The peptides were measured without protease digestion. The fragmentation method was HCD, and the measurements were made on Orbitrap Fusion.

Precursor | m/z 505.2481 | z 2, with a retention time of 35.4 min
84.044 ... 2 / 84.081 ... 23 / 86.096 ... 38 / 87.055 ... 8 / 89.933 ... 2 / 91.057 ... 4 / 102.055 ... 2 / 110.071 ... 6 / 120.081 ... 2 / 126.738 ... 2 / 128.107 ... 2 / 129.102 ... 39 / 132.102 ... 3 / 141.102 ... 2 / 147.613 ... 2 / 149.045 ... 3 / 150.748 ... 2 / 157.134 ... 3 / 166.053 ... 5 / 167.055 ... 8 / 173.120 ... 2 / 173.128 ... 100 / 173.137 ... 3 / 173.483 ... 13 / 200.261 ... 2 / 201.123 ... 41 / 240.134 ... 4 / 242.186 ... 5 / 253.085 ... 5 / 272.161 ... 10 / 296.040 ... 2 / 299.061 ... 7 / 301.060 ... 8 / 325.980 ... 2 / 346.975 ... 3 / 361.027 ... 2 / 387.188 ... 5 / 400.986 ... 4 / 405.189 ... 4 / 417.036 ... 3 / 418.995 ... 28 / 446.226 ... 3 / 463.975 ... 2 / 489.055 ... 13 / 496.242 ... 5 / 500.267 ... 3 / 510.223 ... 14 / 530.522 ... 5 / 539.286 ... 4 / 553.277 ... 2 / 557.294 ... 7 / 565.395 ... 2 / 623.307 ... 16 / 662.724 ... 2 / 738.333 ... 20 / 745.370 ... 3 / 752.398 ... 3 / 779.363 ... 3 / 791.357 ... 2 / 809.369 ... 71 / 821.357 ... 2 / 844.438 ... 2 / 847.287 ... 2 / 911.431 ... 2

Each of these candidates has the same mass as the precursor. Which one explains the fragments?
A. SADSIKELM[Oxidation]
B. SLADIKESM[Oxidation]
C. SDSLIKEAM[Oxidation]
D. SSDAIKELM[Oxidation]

B, SLADIKESM[Oxidation]. Match counts for b and y ions: 2 for A, 12 for B, 2 for C and 2 for D.

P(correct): 99%
Ion assignments: y1 at 166.05, y2 at 253.09, y4 at 510.22, y5 at 623.31, y6 at 738.33, y7 at 809.37, y7^2 at 405.19, b2 at 201.12, b3 at 272.16, b4 at 387.19, b5 at 500.27, b8 at 844.44, y4-CH4SO at 446.23, y7-CH4SO at 745.37, y7-H2O at 791.36, a2 at 173.13, prec-H2O^2 at 496.24, int(IK) at 242.19, immonium E-H2O at 84.04, immonium K-NH3 at 84.08, immonium L/I at 86.10, immonium E at 102.06